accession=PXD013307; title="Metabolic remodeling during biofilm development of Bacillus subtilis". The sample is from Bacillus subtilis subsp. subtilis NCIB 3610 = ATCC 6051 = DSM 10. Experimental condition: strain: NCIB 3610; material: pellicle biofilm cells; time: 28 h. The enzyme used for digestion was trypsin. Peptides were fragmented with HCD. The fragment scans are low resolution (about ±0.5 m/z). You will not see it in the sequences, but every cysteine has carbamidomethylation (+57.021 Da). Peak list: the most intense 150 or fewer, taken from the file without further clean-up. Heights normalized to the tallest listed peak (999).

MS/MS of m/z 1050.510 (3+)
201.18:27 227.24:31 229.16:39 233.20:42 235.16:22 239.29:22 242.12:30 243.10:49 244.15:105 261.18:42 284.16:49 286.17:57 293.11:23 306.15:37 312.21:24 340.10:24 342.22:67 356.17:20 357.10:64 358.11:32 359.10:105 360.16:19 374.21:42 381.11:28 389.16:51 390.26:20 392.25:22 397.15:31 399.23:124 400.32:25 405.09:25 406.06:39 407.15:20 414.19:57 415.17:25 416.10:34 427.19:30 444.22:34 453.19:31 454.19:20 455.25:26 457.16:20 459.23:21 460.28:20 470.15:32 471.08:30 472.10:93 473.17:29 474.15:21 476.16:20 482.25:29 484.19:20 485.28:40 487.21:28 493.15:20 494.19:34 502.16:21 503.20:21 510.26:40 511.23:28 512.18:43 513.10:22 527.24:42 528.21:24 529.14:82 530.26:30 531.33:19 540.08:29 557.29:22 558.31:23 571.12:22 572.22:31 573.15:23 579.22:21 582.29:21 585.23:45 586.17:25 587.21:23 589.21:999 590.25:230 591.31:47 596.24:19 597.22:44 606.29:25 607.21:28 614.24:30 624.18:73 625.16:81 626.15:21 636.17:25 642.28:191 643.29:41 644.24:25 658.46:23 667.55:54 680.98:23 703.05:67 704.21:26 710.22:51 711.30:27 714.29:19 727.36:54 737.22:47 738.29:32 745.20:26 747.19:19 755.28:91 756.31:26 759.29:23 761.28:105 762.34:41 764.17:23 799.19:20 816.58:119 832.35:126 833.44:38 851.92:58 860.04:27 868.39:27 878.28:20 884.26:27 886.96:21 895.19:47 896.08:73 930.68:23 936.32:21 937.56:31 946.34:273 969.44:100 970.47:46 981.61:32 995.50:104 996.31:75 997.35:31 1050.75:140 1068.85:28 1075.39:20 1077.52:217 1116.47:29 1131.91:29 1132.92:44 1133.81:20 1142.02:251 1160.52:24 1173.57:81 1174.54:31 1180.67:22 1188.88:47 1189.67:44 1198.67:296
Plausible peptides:
- IGLDQDILEYVTSANIACGFHAGDPSVMR (prob. 0.99)
Theoretical neutral mass: 3148.4958 Da | Matched intensity: 41% | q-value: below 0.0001 | From protein: 5-oxoprolinase subunit A (pxpA, P42963) | Species: Bacillus subtilis | Observed mass: 3148.508 Da
Peak annotations: 284.16 [b3], 306.15 [y2], 399.23 [b4], 400.32 [b4 13C], 527.24 [b5], 589.21 [y5], 590.25 [y5 13C], 625.16 [b6-17 or y18-18(3+)], 642.28 [b6], 643.29 [b6 13C], 755.28 [b7], 756.31 [b7 13C], 761.28 [y7], 762.34 [y7 13C], 816.58 [y15(2+)], 832.35 [y8], 833.44 [y8 13C], 868.39 [b8], 946.34 [y18(2+)], 969.44 [y9], 970.47 [y9 13C], 995.50 [y19(2+)], 1116.47 [y10], 1142.02 [y21(2+)], 1160.52 [b10], 1173.57 [y11], 1174.54 [y11 13C]